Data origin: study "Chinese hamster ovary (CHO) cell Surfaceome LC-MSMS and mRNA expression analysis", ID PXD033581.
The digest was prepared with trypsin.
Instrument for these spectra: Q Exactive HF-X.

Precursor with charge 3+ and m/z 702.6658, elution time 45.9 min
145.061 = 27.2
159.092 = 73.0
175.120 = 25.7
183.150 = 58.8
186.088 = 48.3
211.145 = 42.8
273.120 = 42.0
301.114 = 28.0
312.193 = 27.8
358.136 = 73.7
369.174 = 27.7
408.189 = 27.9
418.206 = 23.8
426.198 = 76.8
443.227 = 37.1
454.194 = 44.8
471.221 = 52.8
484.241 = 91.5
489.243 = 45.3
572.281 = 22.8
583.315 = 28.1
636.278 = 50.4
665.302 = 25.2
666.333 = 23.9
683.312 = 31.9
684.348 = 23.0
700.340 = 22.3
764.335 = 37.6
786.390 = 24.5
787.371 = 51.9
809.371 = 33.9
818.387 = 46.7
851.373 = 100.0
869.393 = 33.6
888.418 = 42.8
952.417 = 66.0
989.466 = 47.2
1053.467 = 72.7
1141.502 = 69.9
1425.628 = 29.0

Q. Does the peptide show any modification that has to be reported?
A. Yes (deamidation on N10 and oxidation on M16).

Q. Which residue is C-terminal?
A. The residue is arginine (R).

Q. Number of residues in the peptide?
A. It has 20 residues.

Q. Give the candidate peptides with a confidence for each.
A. {"DGQGLPLTGN[Deamidated]VTTSQM[Oxidation]ANER": 0.90}

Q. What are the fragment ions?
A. y7 851.37; PLTGN[Deamidated] internal 484.24; b4 358.14; y9 1053.47; y8 952.42; LP-CO internal 183.15; b5 471.22; y7-CH4SO 787.37; y5 636.28; GQ internal 186.09; y9-CH4SO 989.47; y15++ 818.39; y4 489.24; b5-NH3 454.19; y8-CH4SO 888.42; LP internal 211.15; a3 273.12; y6 764.34; a5 443.23; y13 1425.63; b3 301.11; PLT internal 312.19; a2 145.06; y1 175.12; y15-CH4SO++ 786.39; y3 418.21; y5-CH4SO 572.28; y6-CH4SO 700.34

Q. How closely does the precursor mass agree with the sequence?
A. The theoretical m/z is 702.6638, which gives an error of +2.9 ppm.

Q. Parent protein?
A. CD276 antigen (Cd276, A0A9J7FXR4), residues 206 to 225.